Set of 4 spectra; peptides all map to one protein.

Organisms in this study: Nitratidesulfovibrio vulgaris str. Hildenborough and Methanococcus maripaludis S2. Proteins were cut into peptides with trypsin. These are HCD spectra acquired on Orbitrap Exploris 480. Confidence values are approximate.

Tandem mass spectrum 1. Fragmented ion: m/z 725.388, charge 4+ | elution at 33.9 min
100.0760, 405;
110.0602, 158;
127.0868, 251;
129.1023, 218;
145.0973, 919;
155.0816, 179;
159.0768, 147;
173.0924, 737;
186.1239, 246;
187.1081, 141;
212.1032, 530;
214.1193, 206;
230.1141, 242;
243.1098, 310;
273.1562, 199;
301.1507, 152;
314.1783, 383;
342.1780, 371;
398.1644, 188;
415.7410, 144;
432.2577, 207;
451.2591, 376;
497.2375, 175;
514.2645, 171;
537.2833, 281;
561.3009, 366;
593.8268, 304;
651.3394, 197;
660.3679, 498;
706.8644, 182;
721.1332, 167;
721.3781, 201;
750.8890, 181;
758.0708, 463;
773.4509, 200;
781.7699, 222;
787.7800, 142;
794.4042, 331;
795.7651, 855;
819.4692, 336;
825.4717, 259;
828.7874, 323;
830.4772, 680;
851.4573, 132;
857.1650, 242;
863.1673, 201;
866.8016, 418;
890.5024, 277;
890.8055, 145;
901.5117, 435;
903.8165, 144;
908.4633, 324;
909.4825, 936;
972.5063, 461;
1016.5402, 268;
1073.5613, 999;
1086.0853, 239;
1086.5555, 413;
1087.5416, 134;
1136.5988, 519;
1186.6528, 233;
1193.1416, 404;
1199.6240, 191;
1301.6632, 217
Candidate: ATGANVITNIKDLSAQDLGDAGLVEERK 99%
Fragment ions: y1-H2O = 129.10, a2 = 145.10, b2-H2O = 155.08, internal-TG = 159.08, b2 = 173.09, internal-NV-CO = 186.12, b3-H2O = 212.10, internal-NV = 214.12, b3 = 230.11, internal-GAN = 243.11, a4 = 273.16, b4 = 301.15, internal-GANV = 342.18, b5-NH3 = 398.16, y7++ = 415.74, y3 = 432.26, y8++ = 451.26, b6-NH3 = 497.24, b6 = 514.26, y10++ = 537.28, y4 = 561.30, y11++ = 593.83, y12++ = 651.34, y5 = 660.37, y13-NH3++ = 706.86, prec-NH3++++ = 721.13, prec-NH3++++ isotope = 721.38, y14++ = 750.89, y21+++ = 758.07, y6 = 773.45, y15++ = 794.40, y22+++ = 795.77, y23+++ = 828.79, y7 = 830.48, y24+++ = 866.80, y8 = 901.51, y17++ = 908.46, y26+++ = 909.48, y18++ = 972.51, y9 = 1016.54, y10 = 1073.56, y20++ = 1086.09, y21++ = 1136.60, y11 = 1186.65, y22++ = 1193.14, y12 = 1301.66

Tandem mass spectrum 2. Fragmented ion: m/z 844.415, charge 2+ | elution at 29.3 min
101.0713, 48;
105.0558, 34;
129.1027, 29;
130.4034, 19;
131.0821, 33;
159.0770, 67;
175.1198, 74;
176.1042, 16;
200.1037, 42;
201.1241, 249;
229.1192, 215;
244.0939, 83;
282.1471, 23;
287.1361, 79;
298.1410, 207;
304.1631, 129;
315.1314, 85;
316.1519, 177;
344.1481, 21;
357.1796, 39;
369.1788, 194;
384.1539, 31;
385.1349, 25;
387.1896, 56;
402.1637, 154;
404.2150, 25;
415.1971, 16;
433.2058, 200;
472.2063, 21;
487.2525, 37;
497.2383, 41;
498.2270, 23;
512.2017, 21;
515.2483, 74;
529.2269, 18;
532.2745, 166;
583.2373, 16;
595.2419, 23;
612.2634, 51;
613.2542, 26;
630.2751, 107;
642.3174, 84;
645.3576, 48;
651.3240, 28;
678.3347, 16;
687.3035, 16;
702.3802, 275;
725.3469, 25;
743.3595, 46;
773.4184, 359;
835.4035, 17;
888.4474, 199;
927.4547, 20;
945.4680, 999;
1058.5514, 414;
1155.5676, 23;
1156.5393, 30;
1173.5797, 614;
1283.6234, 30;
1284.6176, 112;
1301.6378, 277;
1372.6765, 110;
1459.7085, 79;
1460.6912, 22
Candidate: DLSAQDLGDAGLVEER 99%
Fragment ions: Q immonium = 101.07, internal-SA-CO = 131.08, internal-SA = 159.08, y1 = 175.12, internal-AQ = 200.10, a2 = 201.12, b2 = 229.12, internal-QD = 244.09, y2-NH3 = 287.14, b3-H2O = 298.14, y2 = 304.16, internal-AQD = 315.13, b3 = 316.15, internal-QDL = 357.18, b4-H2O = 369.18, b4 = 387.19, internal-SAQD = 402.16, y3-H2O = 415.20, y3 = 433.21, a5 = 487.25, b5-H2O = 497.24, b5-NH3 = 498.23, b5 = 515.25, y4 = 532.27, b6-H2O = 612.26, b6-NH3 = 613.25, b6 = 630.28, y12-H2O++ = 642.32, y5 = 645.36, y12++ = 651.32, y13-NH3++ = 678.33, y6 = 702.38, b7-H2O = 725.35, b7 = 743.36, y7 = 773.42, prec-H2O++ = 835.40, y8 = 888.45, y9-H2O = 927.45, y9 = 945.47, y10 = 1058.55, y11-H2O = 1155.57, y11 = 1173.58, y12-H2O = 1283.62, y12-NH3 = 1284.62, y12 = 1301.64, y13 = 1372.68, y14 = 1459.71

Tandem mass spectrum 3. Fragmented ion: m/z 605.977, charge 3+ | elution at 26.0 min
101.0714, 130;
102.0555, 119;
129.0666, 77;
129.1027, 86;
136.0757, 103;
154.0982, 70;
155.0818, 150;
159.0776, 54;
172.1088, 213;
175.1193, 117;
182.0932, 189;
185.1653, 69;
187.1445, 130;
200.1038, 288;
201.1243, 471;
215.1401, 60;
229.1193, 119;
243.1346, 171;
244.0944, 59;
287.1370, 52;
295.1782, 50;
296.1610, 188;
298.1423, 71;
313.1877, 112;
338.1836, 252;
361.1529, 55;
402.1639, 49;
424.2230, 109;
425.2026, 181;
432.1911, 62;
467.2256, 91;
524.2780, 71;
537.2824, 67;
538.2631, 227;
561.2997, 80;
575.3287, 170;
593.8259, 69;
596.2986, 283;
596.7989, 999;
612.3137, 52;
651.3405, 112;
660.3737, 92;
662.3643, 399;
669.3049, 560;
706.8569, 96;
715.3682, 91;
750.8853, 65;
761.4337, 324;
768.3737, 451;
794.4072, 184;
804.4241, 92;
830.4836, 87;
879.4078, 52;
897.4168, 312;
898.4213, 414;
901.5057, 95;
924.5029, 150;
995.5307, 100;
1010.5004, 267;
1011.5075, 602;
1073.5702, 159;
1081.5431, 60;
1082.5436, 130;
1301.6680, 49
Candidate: DLSAQDLGDAGLVEERK 99%
Fragment ions: Q immonium = 101.07, E immonium = 102.06, y1-H2O = 129.10, a2 = 201.12, b2 = 229.12, b3-H2O = 298.14, y10++ = 537.28, y4 = 561.30, y11++ = 593.83, y12++ = 651.34, y5 = 660.37, y13-NH3++ = 706.86, y13++ = 715.37, y14++ = 750.89, y15++ = 794.41, y7 = 830.48, y8 = 901.51, y10 = 1073.57, y12 = 1301.67
Looks chimeric with: QALEVMAEYR, charge 2, m/z 605.31; its peaks: y1 = 175.12, b2 = 200.10, b3 = 313.19, y2 = 338.18, y3 = 467.23, y4 = 538.26, y5 = 669.30, y6 = 768.37, y7 = 897.42, y8 = 1010.50, y9 = 1081.54

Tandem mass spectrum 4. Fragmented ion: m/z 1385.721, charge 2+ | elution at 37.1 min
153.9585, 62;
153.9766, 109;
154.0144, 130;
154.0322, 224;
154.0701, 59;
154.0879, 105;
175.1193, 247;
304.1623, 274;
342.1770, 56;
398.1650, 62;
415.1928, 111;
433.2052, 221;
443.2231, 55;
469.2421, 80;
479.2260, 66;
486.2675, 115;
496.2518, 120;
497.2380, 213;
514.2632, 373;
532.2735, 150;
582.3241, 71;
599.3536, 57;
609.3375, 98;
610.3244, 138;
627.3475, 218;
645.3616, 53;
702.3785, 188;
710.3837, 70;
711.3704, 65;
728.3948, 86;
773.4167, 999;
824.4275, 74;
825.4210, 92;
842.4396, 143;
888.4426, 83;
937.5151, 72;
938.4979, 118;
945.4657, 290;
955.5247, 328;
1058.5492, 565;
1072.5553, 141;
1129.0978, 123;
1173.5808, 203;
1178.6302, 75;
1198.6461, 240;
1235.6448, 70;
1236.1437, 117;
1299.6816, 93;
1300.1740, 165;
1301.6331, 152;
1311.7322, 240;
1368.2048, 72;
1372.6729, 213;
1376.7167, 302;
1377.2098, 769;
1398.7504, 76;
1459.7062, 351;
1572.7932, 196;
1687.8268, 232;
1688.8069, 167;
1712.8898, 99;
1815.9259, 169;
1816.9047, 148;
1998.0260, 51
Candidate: ATGANVITNIKDLSAQDLGDAGLVEER 99%
Fragment ions: y1 = 175.12, y2 = 304.16, internal-GANV = 342.18, b5-NH3 = 398.17, b5 = 415.19, y3 = 433.21, a6 = 486.27, b6-H2O = 496.25, b6-NH3 = 497.24, b6 = 514.26, y4 = 532.27, a7 = 599.35, b7-H2O = 609.34, b7-NH3 = 610.32, b7 = 627.35, y5 = 645.36, y6 = 702.38, b8-H2O = 710.38, b8-NH3 = 711.37, b8 = 728.39, y7 = 773.42, b9-H2O = 824.43, b9-NH3 = 825.42, b9 = 842.44, y8 = 888.44, b10-H2O = 937.52, b10-NH3 = 938.50, y9 = 945.47, b10 = 955.52, y10 = 1058.55, y20++ = 1072.56, y21++ = 1129.10, y11 = 1173.58, y22++ = 1178.63, b12 = 1198.65, y23++ = 1235.64, y23++ isotope = 1236.14, y25++ = 1299.68, y25++ isotope = 1300.17, y12 = 1301.63, b13 = 1311.73, y13 = 1372.67, prec-H2O++ = 1376.72, prec-NH3++ = 1377.21, b14 = 1398.75, y14 = 1459.71, y15 = 1572.79, y16 = 1687.83, b17 = 1712.89, y17 = 1815.93, b20 = 1998.03

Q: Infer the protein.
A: Thermosome subunit (HNP90_000344, A0A7J9PFB7, Methanococcus maripaludis).

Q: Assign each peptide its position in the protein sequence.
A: ATGANVITNIKDLSAQDLGDAGLVEER (319-345), ATGANVITNIKDLSAQDLGDAGLVEERK (319-346), DLSAQDLGDAGLVEER (330-345), DLSAQDLGDAGLVEERK (330-346).

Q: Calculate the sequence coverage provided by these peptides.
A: The sequence coverage is 28 of 542 residues, equal to 5%.